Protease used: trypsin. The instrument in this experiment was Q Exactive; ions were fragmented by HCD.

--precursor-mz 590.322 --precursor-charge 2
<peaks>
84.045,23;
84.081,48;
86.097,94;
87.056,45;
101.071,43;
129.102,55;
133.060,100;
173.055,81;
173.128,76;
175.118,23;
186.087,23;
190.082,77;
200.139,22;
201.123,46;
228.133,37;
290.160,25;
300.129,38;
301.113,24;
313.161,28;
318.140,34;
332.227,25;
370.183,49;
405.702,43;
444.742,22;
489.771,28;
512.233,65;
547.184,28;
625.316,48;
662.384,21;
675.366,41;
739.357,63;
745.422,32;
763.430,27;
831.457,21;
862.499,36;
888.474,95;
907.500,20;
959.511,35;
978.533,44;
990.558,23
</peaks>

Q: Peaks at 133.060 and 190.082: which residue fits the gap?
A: Gap 57.022: glycine (G), residue mass 57.021.

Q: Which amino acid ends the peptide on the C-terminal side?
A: The residue is asparagine (N).

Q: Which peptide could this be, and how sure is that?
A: KLSYVATVQGN (secure)

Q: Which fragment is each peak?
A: 84.045 (immonium Q-NH3), 84.081 (immonium K-NH3), 86.097 (immonium L/I), 87.056 (immonium N), 101.071 (immonium Q), 133.060 (y1), 173.055 (y2-NH3), 190.082 (y2), 300.129 (y3-H2O), 301.113 (y3-NH3), 318.140 (y3), 662.384 (b6), 745.422 (b7-H2O), 763.430 (b7), 862.499 (b8), 990.558 (b9)

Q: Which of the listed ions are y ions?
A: y1, y2 and y3.

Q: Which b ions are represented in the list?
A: b6, b7, b8 and b9.

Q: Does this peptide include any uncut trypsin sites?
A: missed=1; after K1.

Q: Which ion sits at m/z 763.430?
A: The identity of the m/z 763.430 peak is b7: the first 7 residues (KLSYVAT), charge 1+.